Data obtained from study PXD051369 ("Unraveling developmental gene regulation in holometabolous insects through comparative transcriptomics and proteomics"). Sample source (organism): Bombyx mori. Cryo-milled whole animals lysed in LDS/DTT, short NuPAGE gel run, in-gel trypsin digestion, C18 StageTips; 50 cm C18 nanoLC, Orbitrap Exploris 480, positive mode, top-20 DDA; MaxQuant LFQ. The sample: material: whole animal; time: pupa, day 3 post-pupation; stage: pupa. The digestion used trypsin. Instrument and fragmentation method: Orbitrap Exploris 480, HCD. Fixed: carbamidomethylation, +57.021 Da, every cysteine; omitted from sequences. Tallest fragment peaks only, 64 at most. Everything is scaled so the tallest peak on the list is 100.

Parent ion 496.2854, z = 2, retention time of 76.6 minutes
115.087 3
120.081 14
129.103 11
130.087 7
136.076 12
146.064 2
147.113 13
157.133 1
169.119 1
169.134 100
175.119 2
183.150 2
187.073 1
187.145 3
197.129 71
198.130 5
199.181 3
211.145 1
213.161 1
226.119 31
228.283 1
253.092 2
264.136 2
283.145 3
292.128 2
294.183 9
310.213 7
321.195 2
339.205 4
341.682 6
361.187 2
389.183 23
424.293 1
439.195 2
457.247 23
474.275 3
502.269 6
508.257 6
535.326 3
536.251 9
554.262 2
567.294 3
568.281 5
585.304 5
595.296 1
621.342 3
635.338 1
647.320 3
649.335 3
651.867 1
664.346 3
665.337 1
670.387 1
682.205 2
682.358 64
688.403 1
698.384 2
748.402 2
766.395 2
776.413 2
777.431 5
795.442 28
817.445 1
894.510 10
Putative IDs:
* PVLPQYFK - very strong, 99%
Formula: C50H74N10O11; Calculated monoisotopic mass: 990.5539 Da; Share of listed intensity explained: 87%; Backbone bonds with an ion: 7 of 7; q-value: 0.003; Neutral mass: 990.556 Da
Explained peaks:
imm F: 120.081
y1-H2O: 129.103
y1-NH3: 130.087
imm Y: 136.076
y1: 147.113
a2: 169.134
internal LP-CO: 183.150
b2: 197.129
b2+i: 198.130
internal LP: 211.145
internal VL: 213.161
internal PQ: 226.119
internal QY-CO: 264.136
internal QY: 292.128
y2: 294.183
b3: 310.213
internal LPQ: 339.205
y5^2: 341.682
internal PQY: 389.183
internal QYF: 439.195
y3: 457.247
internal LPQY: 502.269
b5: 535.326
internal PQYF: 536.251
y4-H2O: 567.294
y4-NH3: 568.281
y4: 585.304
y5-NH3: 665.337
y5: 682.358
b6: 698.384
y6: 795.442
y7: 894.510